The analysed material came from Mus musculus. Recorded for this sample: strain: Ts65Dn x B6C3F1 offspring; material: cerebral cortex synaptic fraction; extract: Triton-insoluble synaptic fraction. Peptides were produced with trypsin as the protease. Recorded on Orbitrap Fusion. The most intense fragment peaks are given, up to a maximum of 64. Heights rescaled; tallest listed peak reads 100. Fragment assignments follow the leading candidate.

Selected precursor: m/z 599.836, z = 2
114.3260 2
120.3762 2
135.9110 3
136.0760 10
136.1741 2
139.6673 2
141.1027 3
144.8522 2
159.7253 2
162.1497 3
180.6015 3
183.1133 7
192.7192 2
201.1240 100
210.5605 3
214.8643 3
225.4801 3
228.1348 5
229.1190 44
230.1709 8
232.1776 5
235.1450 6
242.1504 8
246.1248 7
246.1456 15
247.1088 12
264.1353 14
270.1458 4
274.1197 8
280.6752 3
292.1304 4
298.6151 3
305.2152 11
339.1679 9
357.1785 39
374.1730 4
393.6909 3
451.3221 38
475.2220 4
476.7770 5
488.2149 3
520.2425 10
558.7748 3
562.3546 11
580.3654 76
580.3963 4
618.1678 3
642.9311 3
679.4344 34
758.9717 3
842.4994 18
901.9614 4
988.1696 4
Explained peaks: 136.0760: immonium Y, 201.1240: a2, 229.1190: b2, 242.1504: internal LQ, 264.1353: internal QY-CO, 292.1304: internal QY, 305.2152: cleaved tag, 339.1679: b3-H2O, 357.1785: b3, 451.3221: y1, 476.7770: y5-H2O^2+, 520.2425: b4, 562.3546: y2-H2O, 580.3654: y2, 679.4344: y3, 842.4994: y4
Best candidate: DLQYVEK(tmtpro)
Confidence: 95%
Elemental formula: C48[13C]7H88N10[15N]2O17; Matched intensity: 73%